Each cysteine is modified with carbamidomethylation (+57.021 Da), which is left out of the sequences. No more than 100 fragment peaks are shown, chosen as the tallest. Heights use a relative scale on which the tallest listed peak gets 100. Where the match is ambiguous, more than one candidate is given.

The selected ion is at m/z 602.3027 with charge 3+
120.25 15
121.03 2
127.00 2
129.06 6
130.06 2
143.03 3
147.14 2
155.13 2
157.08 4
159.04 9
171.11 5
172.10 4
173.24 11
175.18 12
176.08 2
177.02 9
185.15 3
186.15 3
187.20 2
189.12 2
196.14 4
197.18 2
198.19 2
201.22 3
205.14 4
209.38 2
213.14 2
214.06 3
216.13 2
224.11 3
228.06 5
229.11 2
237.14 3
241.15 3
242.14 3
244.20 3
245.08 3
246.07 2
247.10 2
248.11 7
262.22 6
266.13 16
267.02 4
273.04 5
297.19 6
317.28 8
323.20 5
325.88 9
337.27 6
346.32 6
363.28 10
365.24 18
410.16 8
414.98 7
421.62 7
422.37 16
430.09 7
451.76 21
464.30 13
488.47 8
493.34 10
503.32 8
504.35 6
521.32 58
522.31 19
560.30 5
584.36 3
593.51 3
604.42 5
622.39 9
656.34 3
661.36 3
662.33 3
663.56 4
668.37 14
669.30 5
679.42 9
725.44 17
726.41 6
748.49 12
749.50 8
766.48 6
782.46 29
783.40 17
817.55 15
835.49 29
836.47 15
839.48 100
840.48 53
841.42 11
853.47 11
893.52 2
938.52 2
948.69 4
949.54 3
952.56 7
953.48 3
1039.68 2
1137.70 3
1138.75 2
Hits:
1) GAHVGVTGSSIGGGFGTTSR	0.99
Formula: C75H121N25O27
Calculated mass: 1803.8864 Da
Mass error: -0.1 ppm
Bond coverage: 16 of 19
Source protein: FAD-binding PCMH-type domain-containing protein (FOXG_03535, A0A0J9ULH8)
Residues: 155-174
Species: Fusarium oxysporum
Order not shown by the fragments: G1-A2, V6-T7, F15-G16
Fragment assignments:
immonium F 120.25
b(2)+ 129.06
y(1)+ 175.18
y(2)-H2O+ 244.20
y(2)+ 262.22
b(3)+ 266.13
y(3)+ 363.28
b(4)+ 365.24
b(5)+ 422.37
y(4)+ 464.30
a(6)+ 493.34
y(5)+ or b(6)+ 521.32
b(7)-H2O+ 604.42
b(7)+ 622.39
b(8)-H2O+ 661.36
y(6)+ 668.37
y(6)+ isotope 669.30
b(8)+ 679.42
y(7)+ 725.44
y(7)+ isotope 726.41
b(9)-H2O+ 748.49
b(9)+ 766.48
y(8)+ 782.46
y(8)+ isotope 783.40
b(10)-H2O+ 835.49
b(10)-H2O+ isotope 836.47
y(9)+ 839.48
y(9)+ isotope 840.48
b(10)+ 853.47
y(10)+ 952.56
y(10)+ isotope 953.48
y(11)+ 1039.68
b(14)+ 1137.70
b(14)+ isotope 1138.75

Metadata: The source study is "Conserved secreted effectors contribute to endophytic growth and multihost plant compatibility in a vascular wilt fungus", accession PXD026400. Sample organism: Fusarium oxysporum f. sp. lycopersici 4287. Apoplastic fluid or culture filtrate concentrated on 3 kDa cutoff Amicon columns, separated by SDS-PAGE, gel pieces excised and in-gel trypsin digested; LC-MS/MS on LTQ Orbitrap Elite. Recorded for this sample: strain: 4287; extract: secreted proteins, 3 kDa cutoff concentrate, in-gel trypsin digest. For digestion, trypsin was used. The instrument in this experiment was LTQ Orbitrap Elite. Fragments were measured at unit resolution, so match them within 0.5 m/z.